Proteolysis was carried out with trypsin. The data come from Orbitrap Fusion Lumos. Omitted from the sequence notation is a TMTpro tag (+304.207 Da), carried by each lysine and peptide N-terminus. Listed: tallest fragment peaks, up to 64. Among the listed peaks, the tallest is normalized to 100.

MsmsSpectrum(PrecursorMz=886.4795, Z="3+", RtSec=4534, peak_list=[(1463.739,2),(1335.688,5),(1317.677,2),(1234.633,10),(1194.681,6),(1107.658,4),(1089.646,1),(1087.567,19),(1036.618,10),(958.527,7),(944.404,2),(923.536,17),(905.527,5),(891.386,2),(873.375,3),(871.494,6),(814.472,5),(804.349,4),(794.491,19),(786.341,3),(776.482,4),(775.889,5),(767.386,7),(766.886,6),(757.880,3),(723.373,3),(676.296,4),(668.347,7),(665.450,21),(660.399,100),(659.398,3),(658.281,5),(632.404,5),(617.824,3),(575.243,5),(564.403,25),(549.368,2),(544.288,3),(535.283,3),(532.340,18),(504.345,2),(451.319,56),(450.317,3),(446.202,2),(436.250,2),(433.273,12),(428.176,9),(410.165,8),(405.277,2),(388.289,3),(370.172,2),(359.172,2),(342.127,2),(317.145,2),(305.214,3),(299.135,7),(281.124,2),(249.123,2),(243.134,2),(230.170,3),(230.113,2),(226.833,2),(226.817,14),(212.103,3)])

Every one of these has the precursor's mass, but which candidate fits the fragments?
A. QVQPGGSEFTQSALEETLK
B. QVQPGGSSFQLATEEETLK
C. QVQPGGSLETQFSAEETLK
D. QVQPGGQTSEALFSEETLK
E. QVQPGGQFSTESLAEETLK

QVQPGGSEFTQSALEETLK, listed as A. Matched b and y ions: 18 for A, 11 for B, 11 for C, 10 for D and 13 for E.

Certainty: near certain
Peak annotations: 212.10 [PGG internal] | 230.11 [TQ internal] | 243.13 [LE internal] | 249.12 [FT internal] | 299.14 [PGGS internal] | 305.21 [tag ion] | 317.15 [TQS internal] | 405.28 [a1] | 428.18 [PGGSE internal] | 433.27 [b1] | 451.32 [y1] | 504.35 [a2] | 532.34 [b2] | 564.40 [y2] | 575.24 [PGGSEF internal] | 632.40 [a3] | 660.40 [b3] | 665.45 [y3] | 776.48 [y4-18] | 794.49 [y4] | 814.47 [b5] | 871.49 [b6] | 905.53 [y5-18] | 923.54 [y5] | 958.53 [b7] | 1036.62 [y6] | 1087.57 [b8] | 1089.65 [y7-18] | 1107.66 [y7] | 1194.68 [y8] | 1234.63 [b9] | 1317.68 [b10-18] | 1335.69 [b10] | 1463.74 [b11]